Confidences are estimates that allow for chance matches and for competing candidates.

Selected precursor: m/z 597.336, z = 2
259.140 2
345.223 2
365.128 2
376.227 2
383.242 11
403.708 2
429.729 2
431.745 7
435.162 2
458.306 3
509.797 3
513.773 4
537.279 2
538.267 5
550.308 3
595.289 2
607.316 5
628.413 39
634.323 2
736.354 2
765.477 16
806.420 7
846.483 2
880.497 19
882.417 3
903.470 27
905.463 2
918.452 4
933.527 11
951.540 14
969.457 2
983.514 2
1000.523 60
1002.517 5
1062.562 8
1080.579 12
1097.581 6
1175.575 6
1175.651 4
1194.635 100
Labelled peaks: 345.22 = y3; 458.31 = y4; 628.41 = y6; 765.48 = y7; 383.24 = y7++; 880.50 = y8; 951.54 = y9; 1080.58 = y10; 736.35 = b7; 1062.56 = y10-H2O; 1002.52 = b10-NH3
Candidate sequences:
1. LEAN(deam)HGLLVAR | 0.99
Modified residues: deamidation on N4
Matched intensity: 32%
Protein: Caveolae-associated protein 3 (CAVIN3, Q969G5)
Location: 109-119
Protein's organism: Homo sapiens
Measured neutral mass: 1192.657 Da

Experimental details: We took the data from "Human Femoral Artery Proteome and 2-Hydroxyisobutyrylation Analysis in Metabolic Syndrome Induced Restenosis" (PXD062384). Organism(s): Homo sapiens. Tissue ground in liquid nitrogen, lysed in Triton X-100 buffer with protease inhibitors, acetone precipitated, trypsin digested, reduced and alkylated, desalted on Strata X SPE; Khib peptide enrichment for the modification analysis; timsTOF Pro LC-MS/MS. Enzyme used for proteolysis: trypsin. The spectra were recorded on timsTOF Pro. The software merged each recognised isotope cluster into one peak at charge 1.